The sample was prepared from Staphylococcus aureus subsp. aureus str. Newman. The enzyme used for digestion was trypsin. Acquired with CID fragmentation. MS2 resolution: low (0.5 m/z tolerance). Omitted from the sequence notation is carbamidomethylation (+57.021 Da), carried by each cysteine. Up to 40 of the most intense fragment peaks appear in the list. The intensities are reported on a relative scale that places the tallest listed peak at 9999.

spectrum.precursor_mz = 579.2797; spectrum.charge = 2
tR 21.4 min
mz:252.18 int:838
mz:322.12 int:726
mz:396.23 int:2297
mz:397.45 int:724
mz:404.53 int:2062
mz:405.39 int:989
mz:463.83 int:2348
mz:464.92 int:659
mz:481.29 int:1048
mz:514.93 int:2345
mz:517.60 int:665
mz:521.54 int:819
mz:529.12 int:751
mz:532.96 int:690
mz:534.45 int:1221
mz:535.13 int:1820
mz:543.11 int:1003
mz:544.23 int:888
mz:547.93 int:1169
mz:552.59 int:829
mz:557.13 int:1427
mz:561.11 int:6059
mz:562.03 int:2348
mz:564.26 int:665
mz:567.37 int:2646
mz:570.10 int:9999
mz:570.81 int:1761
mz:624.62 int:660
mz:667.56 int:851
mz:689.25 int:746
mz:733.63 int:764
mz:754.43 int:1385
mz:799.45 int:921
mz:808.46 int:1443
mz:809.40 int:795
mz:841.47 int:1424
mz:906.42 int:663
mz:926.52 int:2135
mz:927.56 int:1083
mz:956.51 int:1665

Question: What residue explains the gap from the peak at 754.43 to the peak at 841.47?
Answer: The spacing of 87.04 matches serine (S), whose residue mass is 87.03.

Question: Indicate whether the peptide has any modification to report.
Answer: Yes, this peptide carries a heavy SILAC label on K12.

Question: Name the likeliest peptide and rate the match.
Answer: SNDSSSVSAAPK[Label:13C(6)15N(2)]
Conf.: near certain

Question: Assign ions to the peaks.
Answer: {"252.18": "y2", "481.29": "y5", "561.11": "b6-NH3", "562.03": "b6-NH3 M+1", "570.10": "prec-H2O^2+", "754.43": "y8", "841.47": "y9", "906.42": "b10", "956.51": "y10"}